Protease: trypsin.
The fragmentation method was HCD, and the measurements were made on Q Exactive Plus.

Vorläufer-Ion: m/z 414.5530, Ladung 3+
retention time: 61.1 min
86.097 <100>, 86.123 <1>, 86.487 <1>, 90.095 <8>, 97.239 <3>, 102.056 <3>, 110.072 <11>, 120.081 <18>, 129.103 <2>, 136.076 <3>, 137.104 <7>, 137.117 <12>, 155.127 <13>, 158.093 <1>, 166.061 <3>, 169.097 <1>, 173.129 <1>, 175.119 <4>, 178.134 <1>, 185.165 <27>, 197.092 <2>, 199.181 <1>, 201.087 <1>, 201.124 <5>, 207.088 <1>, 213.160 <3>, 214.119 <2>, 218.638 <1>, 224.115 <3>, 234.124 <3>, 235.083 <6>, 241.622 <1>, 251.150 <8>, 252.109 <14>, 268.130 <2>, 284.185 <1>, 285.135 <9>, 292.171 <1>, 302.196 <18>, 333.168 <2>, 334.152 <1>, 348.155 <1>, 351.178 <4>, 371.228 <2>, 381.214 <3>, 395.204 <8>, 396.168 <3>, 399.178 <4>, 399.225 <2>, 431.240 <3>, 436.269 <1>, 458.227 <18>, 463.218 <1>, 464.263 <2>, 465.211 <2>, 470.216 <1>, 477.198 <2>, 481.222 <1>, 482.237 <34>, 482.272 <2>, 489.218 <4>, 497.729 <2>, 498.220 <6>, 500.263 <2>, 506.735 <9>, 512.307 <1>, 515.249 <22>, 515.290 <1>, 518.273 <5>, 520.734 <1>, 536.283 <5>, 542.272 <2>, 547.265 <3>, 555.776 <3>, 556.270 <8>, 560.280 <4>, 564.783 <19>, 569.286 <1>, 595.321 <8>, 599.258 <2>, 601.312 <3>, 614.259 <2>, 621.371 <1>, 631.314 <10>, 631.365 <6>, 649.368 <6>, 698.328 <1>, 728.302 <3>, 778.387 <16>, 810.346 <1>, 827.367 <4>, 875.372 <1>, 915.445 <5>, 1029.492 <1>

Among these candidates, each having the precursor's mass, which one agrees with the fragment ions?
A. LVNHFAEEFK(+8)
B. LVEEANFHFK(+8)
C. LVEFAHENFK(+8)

Which one? A, LVNHFAEEFK(+8). Matched b and y ions stand at 13 for A, 7 for B and 6 for C.

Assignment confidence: 0.99
Peak assignments:
m/z 86.10: Imm-L/I
m/z 102.06: Imm-E
m/z 110.07: Imm-H
m/z 120.08: Imm-F
m/z 137.12: y1-H2O
m/z 155.13: y1
m/z 185.17: a2
m/z 201.09: int AE
m/z 213.16: b2
m/z 214.12: int VN
m/z 224.12: int NH-CO
m/z 252.11: int NH
m/z 284.19: y2-H2O
m/z 285.14: int HF
m/z 302.20: y2
m/z 348.16: int FAE
m/z 351.18: int VNH
m/z 399.18: int NHF
m/z 431.24: y3
m/z 436.27: a4
m/z 458.23: y7^2
m/z 464.26: b4
m/z 470.22: int NHFA
m/z 477.20: int FAEE
m/z 506.74: y8-NH3^2
m/z 515.25: y8^2
m/z 542.27: y4-H2O
m/z 555.78: y9-H2O^2
m/z 556.27: y9-NH3^2
m/z 560.28: y4
m/z 564.78: y9^2
m/z 631.31: y5
m/z 778.39: y6
m/z 915.45: y7
m/z 1029.49: y8